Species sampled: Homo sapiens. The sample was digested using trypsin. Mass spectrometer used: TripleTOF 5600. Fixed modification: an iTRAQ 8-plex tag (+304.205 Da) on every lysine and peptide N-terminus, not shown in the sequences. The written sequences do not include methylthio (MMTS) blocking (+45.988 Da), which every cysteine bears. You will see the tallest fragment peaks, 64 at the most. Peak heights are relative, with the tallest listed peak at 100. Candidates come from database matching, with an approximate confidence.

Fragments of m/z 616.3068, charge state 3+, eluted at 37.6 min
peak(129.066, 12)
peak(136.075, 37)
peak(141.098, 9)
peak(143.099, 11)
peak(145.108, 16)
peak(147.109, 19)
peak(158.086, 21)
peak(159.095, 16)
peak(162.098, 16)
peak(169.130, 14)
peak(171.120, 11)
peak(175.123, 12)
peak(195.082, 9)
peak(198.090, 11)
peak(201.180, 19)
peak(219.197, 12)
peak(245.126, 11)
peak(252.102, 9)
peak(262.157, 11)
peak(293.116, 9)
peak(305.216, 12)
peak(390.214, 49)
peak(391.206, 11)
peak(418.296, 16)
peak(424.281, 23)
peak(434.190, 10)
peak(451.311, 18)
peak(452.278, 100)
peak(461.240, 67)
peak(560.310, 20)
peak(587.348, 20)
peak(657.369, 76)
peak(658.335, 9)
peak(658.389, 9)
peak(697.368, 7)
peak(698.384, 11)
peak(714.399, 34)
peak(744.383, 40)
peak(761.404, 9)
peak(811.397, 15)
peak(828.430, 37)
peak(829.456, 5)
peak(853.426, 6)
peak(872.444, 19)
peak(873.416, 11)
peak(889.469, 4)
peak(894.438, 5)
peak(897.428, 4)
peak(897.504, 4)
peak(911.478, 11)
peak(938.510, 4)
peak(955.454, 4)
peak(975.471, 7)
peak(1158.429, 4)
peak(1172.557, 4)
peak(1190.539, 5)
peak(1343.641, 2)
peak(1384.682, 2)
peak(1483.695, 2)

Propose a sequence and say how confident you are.
* FYEQM[+15.9949]NGPVAGASR 99%

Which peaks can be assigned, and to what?
int AG: 129.066
immonium Y: 136.075
y2-NH3: 245.126
y4: 390.214
a1: 424.281
b1: 452.278
y5: 461.240
y6: 560.310
a2: 587.348
y7: 657.369
y8-NH3: 697.368
y8: 714.399
b3: 744.383
y9-NH3: 811.397
y9: 828.430
b4: 872.444
y10: 975.471
b7-H2O: 1172.557
b7: 1190.539

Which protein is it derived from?
Elongation factor 1-delta (EEF1D, P29692), residues 25 to 38.

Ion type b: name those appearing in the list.
b1, b3, b4 and b7.